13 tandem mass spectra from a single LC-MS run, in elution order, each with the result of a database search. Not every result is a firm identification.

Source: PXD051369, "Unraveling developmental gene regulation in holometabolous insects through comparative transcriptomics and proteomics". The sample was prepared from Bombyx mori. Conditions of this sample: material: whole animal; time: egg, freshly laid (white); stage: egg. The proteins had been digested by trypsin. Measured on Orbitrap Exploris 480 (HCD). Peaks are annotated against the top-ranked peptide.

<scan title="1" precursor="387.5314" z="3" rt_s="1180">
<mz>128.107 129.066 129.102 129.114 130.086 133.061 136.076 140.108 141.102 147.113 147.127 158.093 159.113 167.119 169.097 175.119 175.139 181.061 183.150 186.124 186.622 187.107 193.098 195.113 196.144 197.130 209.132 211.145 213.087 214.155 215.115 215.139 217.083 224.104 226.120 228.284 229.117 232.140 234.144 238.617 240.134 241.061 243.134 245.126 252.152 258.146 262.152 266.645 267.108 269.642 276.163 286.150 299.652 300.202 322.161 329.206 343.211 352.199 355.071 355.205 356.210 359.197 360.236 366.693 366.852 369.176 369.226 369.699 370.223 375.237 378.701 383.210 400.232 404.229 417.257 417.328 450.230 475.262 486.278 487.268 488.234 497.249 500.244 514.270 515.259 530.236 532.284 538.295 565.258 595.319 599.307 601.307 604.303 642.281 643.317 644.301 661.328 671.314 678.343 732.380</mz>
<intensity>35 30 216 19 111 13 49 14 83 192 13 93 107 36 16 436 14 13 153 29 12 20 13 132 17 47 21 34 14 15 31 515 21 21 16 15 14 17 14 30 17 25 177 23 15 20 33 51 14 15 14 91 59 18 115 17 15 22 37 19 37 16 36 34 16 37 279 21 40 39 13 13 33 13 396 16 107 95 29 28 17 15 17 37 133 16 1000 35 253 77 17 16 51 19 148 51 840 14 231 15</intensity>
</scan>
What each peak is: 175.119 -> y1; 262.152 -> y2; 375.237 -> y3; 538.295 -> y4; 595.319 -> y5; 732.380 -> y6; 366.693 -> y6++; 488.234 -> y8++; 158.093 -> y1-NH3; 245.126 -> y2-NH3; 129.114 -> immonium R; 136.076 -> immonium Y
Proposed peptides:
1. K[+57.0215]DQHGYISR 40%

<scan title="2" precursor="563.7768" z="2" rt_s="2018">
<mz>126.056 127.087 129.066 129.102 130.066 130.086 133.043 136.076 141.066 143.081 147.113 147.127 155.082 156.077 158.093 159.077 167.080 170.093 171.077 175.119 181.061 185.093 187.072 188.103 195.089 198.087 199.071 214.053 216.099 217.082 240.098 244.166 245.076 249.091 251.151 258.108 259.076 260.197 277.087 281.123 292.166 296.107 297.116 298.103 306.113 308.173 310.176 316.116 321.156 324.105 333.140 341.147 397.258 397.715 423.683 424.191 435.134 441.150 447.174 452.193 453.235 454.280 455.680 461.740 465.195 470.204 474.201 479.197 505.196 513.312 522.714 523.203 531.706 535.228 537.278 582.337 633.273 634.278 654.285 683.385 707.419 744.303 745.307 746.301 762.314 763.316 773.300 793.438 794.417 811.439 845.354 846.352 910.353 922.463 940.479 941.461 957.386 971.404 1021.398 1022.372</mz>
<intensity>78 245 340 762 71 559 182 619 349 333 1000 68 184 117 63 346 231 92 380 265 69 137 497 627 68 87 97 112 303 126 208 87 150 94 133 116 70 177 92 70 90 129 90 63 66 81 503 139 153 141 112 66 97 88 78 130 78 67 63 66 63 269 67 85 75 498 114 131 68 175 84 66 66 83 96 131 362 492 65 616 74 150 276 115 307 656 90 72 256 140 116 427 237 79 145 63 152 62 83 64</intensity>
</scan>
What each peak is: 147.113 -> y1; 260.197 -> y2; 397.258 -> y3; 454.280 -> y4; 582.337 -> y5; 683.385 -> y6; 811.439 -> y7; 940.479 -> y8; 187.072 -> b2; 316.116 -> b3; 129.102 -> y1-H2O; 130.086 -> y1-NH3; 793.438 -> y7-H2O; 794.417 -> y7-NH3; 397.715 -> y7-NH3++; 922.463 -> y8-H2O; 461.740 -> y8-H2O++; 298.103 -> b3-H2O; 159.077 -> a2; 308.173 -> int. GHI
Proposed peptides:
1. ADEQTQGHIK 99%
PTMs: none; Calculated monoisotopic mass: 1125.5415 Da; Share of listed intensity explained: 29%; Bonds covered: 8 of 9; Peptide ends: one end was not made by the enzyme

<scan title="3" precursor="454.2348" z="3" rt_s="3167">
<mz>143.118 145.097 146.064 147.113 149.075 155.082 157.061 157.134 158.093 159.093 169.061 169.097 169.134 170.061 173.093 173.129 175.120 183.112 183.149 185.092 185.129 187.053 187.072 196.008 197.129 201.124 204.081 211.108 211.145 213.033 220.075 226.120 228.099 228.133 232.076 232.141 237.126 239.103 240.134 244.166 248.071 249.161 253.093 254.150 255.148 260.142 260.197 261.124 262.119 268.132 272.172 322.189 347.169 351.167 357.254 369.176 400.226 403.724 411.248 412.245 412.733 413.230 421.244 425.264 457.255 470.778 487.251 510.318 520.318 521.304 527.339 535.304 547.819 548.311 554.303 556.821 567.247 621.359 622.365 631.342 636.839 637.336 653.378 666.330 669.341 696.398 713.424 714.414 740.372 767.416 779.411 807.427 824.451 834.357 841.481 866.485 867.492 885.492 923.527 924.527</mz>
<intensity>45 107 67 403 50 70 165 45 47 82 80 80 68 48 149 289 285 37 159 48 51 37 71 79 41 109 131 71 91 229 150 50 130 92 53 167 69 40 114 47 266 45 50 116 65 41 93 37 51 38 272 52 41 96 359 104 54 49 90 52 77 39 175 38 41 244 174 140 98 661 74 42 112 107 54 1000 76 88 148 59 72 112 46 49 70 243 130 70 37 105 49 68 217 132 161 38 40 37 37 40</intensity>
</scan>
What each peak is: 175.120 -> y1; 272.172 -> y2; 527.339 -> y4; 713.424 -> y5; 841.481 -> y6; 421.244 -> y6++; 470.778 -> y7++; 521.304 -> y8++; 556.821 -> y9++; 636.839 -> y10++; 248.071 -> b2; 158.093 -> y1-NH3; 255.148 -> y2-NH3; 411.248 -> y3-NH3; 510.318 -> y4-NH3; 696.398 -> y5-NH3; 824.451 -> y6-NH3; 412.733 -> y6-NH3++; 923.527 -> y7-NH3; 547.819 -> y9-H2O++; 548.311 -> y9-NH3++; 220.075 -> a2; 145.097 -> int. AT-CO; 155.082 -> int. AT-H2O; 173.093 -> int. AT; 173.129 -> int. TV-CO; 183.112 -> int. TV-H2O; 201.124 -> int. TV; 204.081 -> int. C[+57.0215]A-CO; 228.133 -> int. VQ; 232.076 -> int. C[+57.0215]A; 159.093 -> immonium W; 637.336 -> y10++ isotope; 924.527 -> y7-NH3 isotope
Proposed peptides:
1. SC[+57.0215]ATVQWVRPR at M+1 90%
PTMs: carbamidomethylation on C2; Calculated monoisotopic mass: 1358.6877 Da; Share of listed intensity explained: 52%; Bonds covered: 9 of 10; Taxon: Bombyx mori

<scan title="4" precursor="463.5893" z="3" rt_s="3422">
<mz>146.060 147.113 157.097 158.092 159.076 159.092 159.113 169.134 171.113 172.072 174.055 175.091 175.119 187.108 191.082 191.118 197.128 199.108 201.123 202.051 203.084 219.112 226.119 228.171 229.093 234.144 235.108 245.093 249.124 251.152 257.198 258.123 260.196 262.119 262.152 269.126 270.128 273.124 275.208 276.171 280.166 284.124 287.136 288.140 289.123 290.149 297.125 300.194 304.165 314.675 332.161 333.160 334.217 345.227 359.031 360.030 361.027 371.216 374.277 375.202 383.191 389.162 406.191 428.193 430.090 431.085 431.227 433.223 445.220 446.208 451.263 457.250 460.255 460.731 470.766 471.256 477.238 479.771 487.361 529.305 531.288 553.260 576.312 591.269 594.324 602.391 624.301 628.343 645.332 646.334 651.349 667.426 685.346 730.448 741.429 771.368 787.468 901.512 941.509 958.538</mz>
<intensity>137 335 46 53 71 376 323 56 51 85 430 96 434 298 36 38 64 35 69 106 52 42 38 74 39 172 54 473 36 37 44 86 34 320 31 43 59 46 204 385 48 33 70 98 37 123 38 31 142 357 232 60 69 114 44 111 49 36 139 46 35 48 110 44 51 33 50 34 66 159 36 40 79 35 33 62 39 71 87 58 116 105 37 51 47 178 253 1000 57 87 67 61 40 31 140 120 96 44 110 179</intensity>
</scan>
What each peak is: 147.113 -> y1; 275.208 -> y2; 374.277 -> y3; 487.361 -> y4; 602.391 -> y5; 730.448 -> y6; 787.468 -> y7; 901.512 -> y8; 451.263 -> y8++; 958.538 -> y9; 479.771 -> y9++; 529.305 -> y10++; 332.161 -> b2; 431.227 -> b3; 257.198 -> y2-H2O; 941.509 -> y9-NH3; 470.766 -> y9-H2O++; 471.256 -> y9-NH3++; 304.165 -> a2; 229.093 -> int. GNG; 159.092 -> immonium W
Proposed peptides:
1. LW[+31.9898]VGNGQDIVKK 90%
PTMs: dioxidation on W2; Calculated monoisotopic mass: 1387.7460 Da; Share of listed intensity explained: 23%; Bonds covered: 10 of 11

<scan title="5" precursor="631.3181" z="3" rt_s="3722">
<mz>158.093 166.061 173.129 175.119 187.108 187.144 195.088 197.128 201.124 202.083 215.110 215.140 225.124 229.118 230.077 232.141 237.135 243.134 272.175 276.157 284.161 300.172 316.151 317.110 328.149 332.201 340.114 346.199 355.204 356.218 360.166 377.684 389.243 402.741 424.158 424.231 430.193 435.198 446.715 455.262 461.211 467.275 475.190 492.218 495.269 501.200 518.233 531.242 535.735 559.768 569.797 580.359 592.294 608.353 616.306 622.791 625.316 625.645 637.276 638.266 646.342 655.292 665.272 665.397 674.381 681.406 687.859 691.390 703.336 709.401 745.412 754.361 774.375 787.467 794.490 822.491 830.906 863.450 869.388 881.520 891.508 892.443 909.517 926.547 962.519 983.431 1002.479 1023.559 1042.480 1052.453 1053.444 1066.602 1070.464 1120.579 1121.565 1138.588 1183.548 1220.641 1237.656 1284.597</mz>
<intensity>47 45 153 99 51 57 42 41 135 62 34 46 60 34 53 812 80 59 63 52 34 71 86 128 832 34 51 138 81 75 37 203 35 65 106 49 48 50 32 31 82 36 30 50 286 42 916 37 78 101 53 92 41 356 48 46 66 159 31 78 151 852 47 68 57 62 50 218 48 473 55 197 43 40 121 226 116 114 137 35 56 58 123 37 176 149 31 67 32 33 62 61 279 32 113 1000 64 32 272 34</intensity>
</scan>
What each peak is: 175.119 -> y1; 232.141 -> y2; 461.211 -> y4; 518.233 -> y5; 655.292 -> y6; 328.149 -> y6++; 754.361 -> y7; 377.684 -> y7++; 869.388 -> y8; 435.198 -> y8++; 983.431 -> y9; 492.218 -> y9++; 1070.464 -> y10; 535.735 -> y10++; 1183.548 -> y11; 1284.597 -> y12; 424.231 -> b4; 495.269 -> b5; 608.353 -> b6; 709.401 -> b7; 355.204 -> b7++; 822.491 -> b8; 909.517 -> b9; 455.262 -> b9++; 1023.559 -> b10; 1138.588 -> b11; 569.797 -> b11++; 1237.656 -> b12; 687.859 -> b13++; 830.906 -> b16++; 158.093 -> y1-NH3; 637.276 -> y6-H2O; 638.266 -> y6-NH3; 1052.453 -> y10-H2O; 1053.444 -> y10-NH3; 691.390 -> b7-H2O; 346.199 -> b7-H2O++; 402.741 -> b8-H2O++; 891.508 -> b9-H2O; 1120.579 -> b11-H2O; 1121.565 -> b11-NH3; 1220.641 -> b12-NH3; 467.275 -> a5; 580.359 -> a6; 681.406 -> a7; 794.490 -> a8; 881.520 -> a9; 625.316 -> prec-H2O+++; 625.645 -> prec-NH3+++; 173.129 -> int. LS-CO; 187.144 -> int. LT-CO; 195.088 -> int. HG; 197.128 -> int. LT-H2O; 201.124 -> int. LS; 202.083 -> int. SN; 215.140 -> int. LT; 230.077 -> int. ND; 237.135 -> int. VH; 317.110 -> int. SND; 424.158 -> int. HGND; 430.193 -> int. LSND
Proposed peptides:
1. RD[-18.0106]GLALTLSNDVHGNDGR 85%
PTMs: dehydration on D2; Calculated monoisotopic mass: 1890.9296 Da; Share of listed intensity explained: 82%; Bonds covered: 13 of 17

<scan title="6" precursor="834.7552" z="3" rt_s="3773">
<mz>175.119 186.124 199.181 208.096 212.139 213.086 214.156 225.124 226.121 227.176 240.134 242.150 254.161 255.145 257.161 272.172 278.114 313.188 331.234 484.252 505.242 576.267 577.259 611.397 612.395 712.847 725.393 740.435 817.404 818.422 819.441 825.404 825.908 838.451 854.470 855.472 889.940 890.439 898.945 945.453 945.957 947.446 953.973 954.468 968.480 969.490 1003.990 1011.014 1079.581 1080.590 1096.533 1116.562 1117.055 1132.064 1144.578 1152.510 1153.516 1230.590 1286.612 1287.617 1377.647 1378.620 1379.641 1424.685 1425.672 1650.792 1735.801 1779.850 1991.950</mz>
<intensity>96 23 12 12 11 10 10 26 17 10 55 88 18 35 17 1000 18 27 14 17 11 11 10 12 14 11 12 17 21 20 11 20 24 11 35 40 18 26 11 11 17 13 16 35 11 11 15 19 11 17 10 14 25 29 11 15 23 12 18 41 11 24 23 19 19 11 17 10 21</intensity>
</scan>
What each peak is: 175.119 -> y1; 272.172 -> y2; 484.252 -> y4; 725.393 -> y6; 968.480 -> y8; 1286.612 -> y11; 242.150 -> b2; 313.188 -> b3; 740.435 -> b6; 854.470 -> b7; 1079.581 -> b9; 254.161 -> y2-H2O; 255.145 -> y2-NH3; 225.124 -> b2-NH3; 214.156 -> a2; 213.086 -> int. PD; 226.121 -> int. PQ; 257.161 -> int. AK[+57.0215]; 969.490 -> y8 isotope
Proposed peptides:
1. LQAK[+57.0215]LENPQHGNFNEQLPDPR 70%

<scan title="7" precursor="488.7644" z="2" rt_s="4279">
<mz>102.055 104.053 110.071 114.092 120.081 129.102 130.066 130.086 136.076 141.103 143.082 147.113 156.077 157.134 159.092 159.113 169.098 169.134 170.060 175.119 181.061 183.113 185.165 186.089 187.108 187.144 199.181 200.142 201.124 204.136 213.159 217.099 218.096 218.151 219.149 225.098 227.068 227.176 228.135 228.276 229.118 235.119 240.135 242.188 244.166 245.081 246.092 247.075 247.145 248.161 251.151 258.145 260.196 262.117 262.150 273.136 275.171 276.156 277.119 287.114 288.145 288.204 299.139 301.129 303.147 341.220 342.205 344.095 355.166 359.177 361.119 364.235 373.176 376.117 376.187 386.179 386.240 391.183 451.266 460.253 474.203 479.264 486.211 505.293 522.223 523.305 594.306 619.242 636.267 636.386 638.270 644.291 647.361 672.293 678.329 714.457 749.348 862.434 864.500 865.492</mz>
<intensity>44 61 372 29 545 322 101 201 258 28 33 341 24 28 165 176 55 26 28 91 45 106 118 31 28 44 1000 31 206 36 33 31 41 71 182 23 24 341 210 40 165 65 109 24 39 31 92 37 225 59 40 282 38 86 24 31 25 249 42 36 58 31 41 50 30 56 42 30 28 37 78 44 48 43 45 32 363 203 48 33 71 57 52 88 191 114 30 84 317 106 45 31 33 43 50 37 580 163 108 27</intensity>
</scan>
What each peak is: 147.113 -> y1; 276.156 -> y2; 391.183 -> y3; 522.223 -> y4; 636.267 -> y5; 749.348 -> y6; 862.434 -> y7; 227.176 -> b2; 129.102 -> y1-H2O; 130.086 -> y1-NH3; 258.145 -> y2-H2O; 373.176 -> y3-H2O; 619.242 -> y5-NH3; 199.181 -> a2; 341.220 -> int. LLN; 359.177 -> int. LNM; 361.119 -> int. NMD; 376.117 -> int. MDE; 474.203 -> int. LNMD; 102.055 -> immonium E; 104.053 -> immonium M
Proposed peptides:
1. LLLNMDEK at M+1 99%
PTMs: none; Calculated monoisotopic mass: 974.5107 Da; Share of listed intensity explained: 43%; Bonds covered: 7 of 7

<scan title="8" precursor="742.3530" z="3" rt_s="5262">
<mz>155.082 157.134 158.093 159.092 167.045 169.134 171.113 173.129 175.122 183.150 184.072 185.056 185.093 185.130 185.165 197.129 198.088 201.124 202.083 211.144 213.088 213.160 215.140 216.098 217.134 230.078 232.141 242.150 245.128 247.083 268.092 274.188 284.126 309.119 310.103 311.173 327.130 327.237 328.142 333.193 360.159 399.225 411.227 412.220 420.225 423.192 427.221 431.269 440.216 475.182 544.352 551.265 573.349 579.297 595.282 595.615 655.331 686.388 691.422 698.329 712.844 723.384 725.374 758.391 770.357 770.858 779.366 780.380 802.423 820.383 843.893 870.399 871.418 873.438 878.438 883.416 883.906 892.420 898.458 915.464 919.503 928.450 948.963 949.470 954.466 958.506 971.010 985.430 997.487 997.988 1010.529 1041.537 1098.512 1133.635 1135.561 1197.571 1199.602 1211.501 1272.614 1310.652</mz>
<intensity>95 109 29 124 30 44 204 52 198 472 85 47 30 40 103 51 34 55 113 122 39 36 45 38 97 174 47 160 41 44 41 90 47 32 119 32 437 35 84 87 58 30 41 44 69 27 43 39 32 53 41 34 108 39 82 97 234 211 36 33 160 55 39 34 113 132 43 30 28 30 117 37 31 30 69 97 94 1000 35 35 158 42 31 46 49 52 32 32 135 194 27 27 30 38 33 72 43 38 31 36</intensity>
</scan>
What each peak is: 175.122 -> y1; 573.349 -> y4; 655.331 -> y11++; 712.844 -> y12++; 770.357 -> y13++; 843.893 -> y14++; 892.420 -> y15++; 948.963 -> y16++; 997.487 -> y17++; 230.078 -> b2; 327.130 -> b3; 440.216 -> b4; 158.093 -> y1-NH3; 873.438 -> y7-NH3; 883.416 -> y15-H2O++; 883.906 -> y15-NH3++; 309.119 -> b3-H2O; 310.103 -> b3-NH3; 423.192 -> b4-NH3; 202.083 -> a2; 412.220 -> a4; 360.159 -> int. PFD; 475.182 -> int. PFDD; 770.858 -> y13++ isotope; 949.470 -> y16++ isotope; 997.988 -> y17++ isotope
Proposed peptides:
1. NDPIPFDDSQGFTTDELRR at M+2 99%
PTMs: none; Calculated monoisotopic mass: 2222.0240 Da; Share of listed intensity explained: 45%; Bonds covered: 9 of 18; Taxon: Bombyx mori

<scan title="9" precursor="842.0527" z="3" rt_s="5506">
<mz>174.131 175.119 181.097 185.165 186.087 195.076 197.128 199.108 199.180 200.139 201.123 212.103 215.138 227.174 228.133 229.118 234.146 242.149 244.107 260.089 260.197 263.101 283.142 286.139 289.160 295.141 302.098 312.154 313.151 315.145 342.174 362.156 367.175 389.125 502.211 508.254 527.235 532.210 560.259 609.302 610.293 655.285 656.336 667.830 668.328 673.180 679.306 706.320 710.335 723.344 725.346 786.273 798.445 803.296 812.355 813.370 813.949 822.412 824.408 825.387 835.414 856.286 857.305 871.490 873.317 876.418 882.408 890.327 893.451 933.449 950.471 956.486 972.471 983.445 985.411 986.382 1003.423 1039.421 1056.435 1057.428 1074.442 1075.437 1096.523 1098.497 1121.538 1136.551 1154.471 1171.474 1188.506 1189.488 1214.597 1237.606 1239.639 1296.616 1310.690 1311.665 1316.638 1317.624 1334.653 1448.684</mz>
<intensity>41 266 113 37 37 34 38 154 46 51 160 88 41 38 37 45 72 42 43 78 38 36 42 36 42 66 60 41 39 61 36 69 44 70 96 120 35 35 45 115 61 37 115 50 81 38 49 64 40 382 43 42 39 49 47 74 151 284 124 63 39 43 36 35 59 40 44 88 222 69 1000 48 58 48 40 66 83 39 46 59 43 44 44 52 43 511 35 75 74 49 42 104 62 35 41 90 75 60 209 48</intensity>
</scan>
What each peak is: 175.119 -> y1; 508.254 -> y4; 609.302 -> y5; 723.344 -> y6; 822.412 -> y7; 893.451 -> y8; 950.471 -> y9; 1136.551 -> y10; 1237.606 -> y11; 1334.653 -> y12; 667.830 -> y12++; 1448.684 -> y13; 201.123 -> b2; 502.211 -> b5; 890.327 -> b8; 1003.423 -> b9; 1074.442 -> b10; 1188.506 -> b11; 706.320 -> y6-NH3; 876.418 -> y8-NH3; 933.449 -> y9-NH3; 560.259 -> y10-NH3++; 610.293 -> y11-H2O++; 1316.638 -> y12-H2O; 1317.624 -> y12-NH3; 873.317 -> b8-NH3; 985.411 -> b9-H2O; 986.382 -> b9-NH3; 1056.435 -> b10-H2O; 1057.428 -> b10-NH3; 1171.474 -> b11-NH3; 181.097 -> int. PT-H2O; 186.087 -> int. AN; 199.108 -> int. PT; 200.139 -> int. NL-CO; 212.103 -> int. NP; 228.133 -> int. NL; 229.118 -> int. ID; 244.107 -> int. WG; 283.142 -> int. ANP; 286.139 -> int. IDG; 295.141 -> int. NPT-H2O; 302.098 -> int. DGE; 313.151 -> int. NPT; 315.145 -> int. WGA; 389.125 -> int. C[+57.0215]NN; 668.328 -> y12++ isotope; 1075.437 -> b10 isotope
Proposed peptides:
1. SIDGEC[+57.0215]NNLANPTWGAVNTGFER at M+2 98%
PTMs: carbamidomethylation on C6; Calculated monoisotopic mass: 2521.1292 Da; Share of listed intensity explained: 68%; Bonds covered: 15 of 22; Taxon: Bombyx mori

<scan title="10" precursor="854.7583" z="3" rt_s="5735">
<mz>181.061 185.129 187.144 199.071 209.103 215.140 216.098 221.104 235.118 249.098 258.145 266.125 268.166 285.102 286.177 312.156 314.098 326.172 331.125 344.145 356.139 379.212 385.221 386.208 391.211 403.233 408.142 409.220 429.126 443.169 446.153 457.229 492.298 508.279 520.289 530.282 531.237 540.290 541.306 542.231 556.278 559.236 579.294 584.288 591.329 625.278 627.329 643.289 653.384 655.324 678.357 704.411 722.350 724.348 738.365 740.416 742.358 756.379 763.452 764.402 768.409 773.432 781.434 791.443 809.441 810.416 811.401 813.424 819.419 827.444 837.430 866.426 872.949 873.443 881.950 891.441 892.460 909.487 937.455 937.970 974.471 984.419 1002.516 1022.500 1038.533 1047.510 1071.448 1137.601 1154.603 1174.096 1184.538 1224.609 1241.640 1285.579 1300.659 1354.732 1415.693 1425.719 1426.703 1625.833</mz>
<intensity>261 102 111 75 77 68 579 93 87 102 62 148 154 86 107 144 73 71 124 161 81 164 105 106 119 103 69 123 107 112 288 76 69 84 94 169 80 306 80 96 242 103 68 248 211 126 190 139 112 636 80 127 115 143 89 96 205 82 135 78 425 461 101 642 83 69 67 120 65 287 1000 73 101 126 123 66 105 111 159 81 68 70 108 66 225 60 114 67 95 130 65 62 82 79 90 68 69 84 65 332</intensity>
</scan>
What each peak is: 403.233 -> y3; 540.290 -> y4; 653.384 -> y5; 781.434 -> y6; 909.487 -> y7; 1038.533 -> y8; 1137.601 -> y9; 1300.659 -> y10; 1415.693 -> y11; 1625.833 -> y13; 813.424 -> y13++; 881.950 -> y14++; 1002.516 -> y16++; 1174.096 -> y19++; 216.098 -> b2; 331.125 -> b3; 446.153 -> b4; 559.236 -> b5; 258.145 -> y2-NH3; 385.221 -> y3-H2O; 386.208 -> y3-NH3; 764.402 -> y6-NH3; 892.460 -> y7-NH3; 756.379 -> y12-NH3++; 872.949 -> y14-H2O++; 873.443 -> y14-NH3++; 199.071 -> b2-NH3; 314.098 -> b3-NH3; 429.126 -> b4-NH3; 326.172 -> int. PLD; 344.145 -> int. DDI; 379.212 -> int. IQH; 457.229 -> int. DDII; 492.298 -> int. IIQH
Proposed peptides:
1. SQDDIIQHPLDYVEQQIHQQK 99%
PTMs: none; Calculated monoisotopic mass: 2561.2510 Da; Share of listed intensity explained: 32%; Bonds covered: 15 of 20; Peptide ends: one end was not made by the enzyme

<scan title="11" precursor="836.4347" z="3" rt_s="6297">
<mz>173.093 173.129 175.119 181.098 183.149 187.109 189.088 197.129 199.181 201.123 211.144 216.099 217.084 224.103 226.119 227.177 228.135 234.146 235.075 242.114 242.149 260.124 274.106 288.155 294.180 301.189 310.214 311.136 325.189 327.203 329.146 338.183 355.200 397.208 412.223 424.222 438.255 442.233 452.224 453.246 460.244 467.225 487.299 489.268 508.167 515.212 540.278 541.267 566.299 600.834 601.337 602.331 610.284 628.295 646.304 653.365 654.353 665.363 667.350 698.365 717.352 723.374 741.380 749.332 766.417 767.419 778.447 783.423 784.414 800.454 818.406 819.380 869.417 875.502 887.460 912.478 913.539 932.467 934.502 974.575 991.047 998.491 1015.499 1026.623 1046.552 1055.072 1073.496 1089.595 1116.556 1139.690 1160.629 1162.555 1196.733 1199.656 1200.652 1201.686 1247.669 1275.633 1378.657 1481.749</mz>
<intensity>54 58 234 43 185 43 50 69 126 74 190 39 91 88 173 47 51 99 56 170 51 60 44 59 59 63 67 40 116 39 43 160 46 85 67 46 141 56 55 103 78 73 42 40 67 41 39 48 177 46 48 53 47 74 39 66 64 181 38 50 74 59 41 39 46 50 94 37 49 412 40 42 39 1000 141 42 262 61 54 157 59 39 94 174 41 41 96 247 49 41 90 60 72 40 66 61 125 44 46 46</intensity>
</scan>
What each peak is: 175.119 -> y1; 338.183 -> y2; 467.225 -> y3; 566.299 -> y4; 665.363 -> y5; 778.447 -> y6; 875.502 -> y7; 438.255 -> y7++; 974.575 -> y8; 1089.595 -> y9; 1160.629 -> y10; 1247.669 -> y11; 1481.749 -> y13; 741.380 -> y13++; 173.093 -> b2; 260.124 -> b3; 460.244 -> b5; 784.414 -> b8; 912.478 -> b9; 242.114 -> b3-H2O; 355.200 -> b4-H2O; 442.233 -> b5-H2O; 667.350 -> b7-H2O; 766.417 -> b8-H2O; 274.106 -> int. SAD; 288.155 -> int. SLS; 310.214 -> int. VPL; 325.189 -> int. PQV; 412.223 -> int. SPQV; 453.246 -> int. PQVQ; 653.365 -> int. PQVQLS; 767.419 -> b8-H2O isotope
Proposed peptides:
1. ATSLSPQVQLSM[+15.9949]SADVPLVVEYR at M+1 99%
PTMs: oxidation on M12; Calculated monoisotopic mass: 2505.2785 Da; Share of listed intensity explained: 45%; Bonds covered: 17 of 22; Taxon: Bombyx mori

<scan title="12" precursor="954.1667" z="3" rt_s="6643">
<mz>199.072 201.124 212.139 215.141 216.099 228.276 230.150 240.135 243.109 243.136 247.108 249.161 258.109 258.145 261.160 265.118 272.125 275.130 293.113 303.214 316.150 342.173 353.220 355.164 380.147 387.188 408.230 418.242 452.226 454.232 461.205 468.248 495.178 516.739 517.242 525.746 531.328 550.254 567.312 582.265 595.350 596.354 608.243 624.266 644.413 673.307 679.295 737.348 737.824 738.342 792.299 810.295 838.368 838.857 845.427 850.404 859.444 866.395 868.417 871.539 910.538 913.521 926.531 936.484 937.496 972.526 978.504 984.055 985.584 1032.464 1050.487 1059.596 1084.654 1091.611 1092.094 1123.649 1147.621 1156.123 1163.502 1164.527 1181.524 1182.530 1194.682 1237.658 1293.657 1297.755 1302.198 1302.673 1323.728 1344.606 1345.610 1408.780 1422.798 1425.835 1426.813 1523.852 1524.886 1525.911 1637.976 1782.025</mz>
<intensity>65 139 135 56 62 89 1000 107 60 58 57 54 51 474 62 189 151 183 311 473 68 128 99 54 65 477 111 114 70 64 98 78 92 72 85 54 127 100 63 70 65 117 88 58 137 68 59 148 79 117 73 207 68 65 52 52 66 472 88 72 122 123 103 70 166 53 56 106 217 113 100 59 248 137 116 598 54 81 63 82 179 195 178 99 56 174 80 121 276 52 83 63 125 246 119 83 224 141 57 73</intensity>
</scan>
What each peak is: 303.214 -> y2; 418.242 -> y3; 531.328 -> y4; 644.413 -> y5; 871.539 -> y7; 985.584 -> y8; 1084.654 -> y9; 1297.755 -> y11; 1425.835 -> y12; 1524.886 -> y13; 1637.976 -> y14; 1782.025 -> y16; 984.055 -> y18++; 1091.611 -> y20++; 1156.123 -> y21++; 1237.658 -> y22++; 1302.198 -> y23++; 258.145 -> b2; 387.188 -> b3; 550.254 -> b4; 679.295 -> b5; 1408.780 -> y12-NH3; 1147.621 -> y21-NH3++; 1293.657 -> y23-NH3++; 240.135 -> b2-H2O; 230.150 -> a2; 243.109 -> int. GQG; 380.147 -> int. YES
Proposed peptides:
1. [+57.0215]-SLEYESQGQGSIVQNVVNNLIIDKR 70%

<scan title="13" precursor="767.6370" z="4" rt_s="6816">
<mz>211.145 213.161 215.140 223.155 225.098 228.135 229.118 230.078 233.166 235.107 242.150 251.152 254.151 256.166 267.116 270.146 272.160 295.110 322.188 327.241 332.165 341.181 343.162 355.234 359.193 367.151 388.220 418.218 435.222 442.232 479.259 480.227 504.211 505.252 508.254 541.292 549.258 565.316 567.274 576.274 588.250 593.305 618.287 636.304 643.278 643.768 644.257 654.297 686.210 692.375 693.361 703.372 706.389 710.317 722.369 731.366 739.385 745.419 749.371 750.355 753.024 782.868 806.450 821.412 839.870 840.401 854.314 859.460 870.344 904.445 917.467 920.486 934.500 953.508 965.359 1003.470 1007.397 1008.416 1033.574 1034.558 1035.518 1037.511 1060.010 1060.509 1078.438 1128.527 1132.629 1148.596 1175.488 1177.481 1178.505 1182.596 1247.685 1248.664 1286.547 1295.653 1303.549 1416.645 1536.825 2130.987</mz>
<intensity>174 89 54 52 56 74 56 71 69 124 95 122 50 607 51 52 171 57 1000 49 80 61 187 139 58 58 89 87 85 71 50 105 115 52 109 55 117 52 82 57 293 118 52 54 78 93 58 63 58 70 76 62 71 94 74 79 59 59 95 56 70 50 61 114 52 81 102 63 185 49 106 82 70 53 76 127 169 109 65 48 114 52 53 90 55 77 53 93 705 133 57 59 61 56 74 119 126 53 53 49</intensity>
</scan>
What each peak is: 322.188 -> y2; 508.254 -> y4; 710.317 -> y6; 870.344 -> y7; 1007.397 -> y8; 504.211 -> y8++; 1078.438 -> y9; 1175.488 -> y10; 588.250 -> y10++; 1303.549 -> y11; 1416.645 -> y12; 839.870 -> y14++; 1003.470 -> y17++; 1060.010 -> y18++; 1128.527 -> y19++; 904.445 -> y23+++; 256.166 -> b3; 355.234 -> b4; 1286.547 -> y11-NH3; 643.278 -> y11-H2O++; 643.768 -> y11-NH3++; 327.241 -> a4; 213.161 -> int. VL; 223.155 -> int. IH-CO; 228.135 -> int. LN; 229.118 -> int. DI; 230.078 -> int. ND; 242.150 -> int. IQ; 251.152 -> int. IH; 343.162 -> int. LND; 442.232 -> int. VLND; 479.259 -> int. DIHI; 1060.509 -> y18++ isotope
Proposed peptides:
1. GVVVLNDIHIDIVDFIQPAHC[+57.0215]SDADFR at M+2 98%
PTMs: carbamidomethylation on C21; Calculated monoisotopic mass: 3064.5077 Da; Share of listed intensity explained: 51%; Bonds covered: 15 of 26